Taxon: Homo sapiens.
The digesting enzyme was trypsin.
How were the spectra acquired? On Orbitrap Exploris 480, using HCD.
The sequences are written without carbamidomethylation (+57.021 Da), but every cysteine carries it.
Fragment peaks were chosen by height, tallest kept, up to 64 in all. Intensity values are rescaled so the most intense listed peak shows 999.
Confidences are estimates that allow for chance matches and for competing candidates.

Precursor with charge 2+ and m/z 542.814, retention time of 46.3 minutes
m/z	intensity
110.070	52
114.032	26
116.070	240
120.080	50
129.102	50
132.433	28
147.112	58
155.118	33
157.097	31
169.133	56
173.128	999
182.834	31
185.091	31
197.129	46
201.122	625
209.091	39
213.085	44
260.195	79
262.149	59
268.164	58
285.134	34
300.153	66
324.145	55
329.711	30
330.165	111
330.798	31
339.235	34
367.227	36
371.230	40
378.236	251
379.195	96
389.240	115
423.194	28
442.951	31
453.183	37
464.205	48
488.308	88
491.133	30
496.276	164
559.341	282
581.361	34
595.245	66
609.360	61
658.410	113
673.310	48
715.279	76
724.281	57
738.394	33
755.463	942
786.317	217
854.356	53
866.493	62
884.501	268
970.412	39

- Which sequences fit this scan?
  SLEPVAVELK [very strong, 99%]

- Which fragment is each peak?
  y(1)+ at 147.112 | y(2)+ at 260.195 | y(3)+ at 389.240 | y(4)+ at 488.308 | y(5)+ at 559.341 | y(6)+ at 658.410 | y(6)++ at 329.711 | y(7)+ at 755.463 | y(7)++ at 378.236 | y(8)+ at 884.501 | b(2)+ at 201.122 | b(3)+ at 330.165 | y(1)-H2O+ at 129.102 | y(3)-H2O+ at 371.230 | y(8)-H2O+ at 866.493 | a(2)+ at 173.128 | int. PV-CO at 169.133 | int. PV at 197.129 | int. PVA at 268.164 | int. AVE at 300.153 | int. PVAVE at 496.276 | int. PVAVEL at 609.360

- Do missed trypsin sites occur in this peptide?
  None.

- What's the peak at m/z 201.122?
  Assignment for m/z 201.122: b(2)+, i.e. the first 2 residues (SL), charge 1+.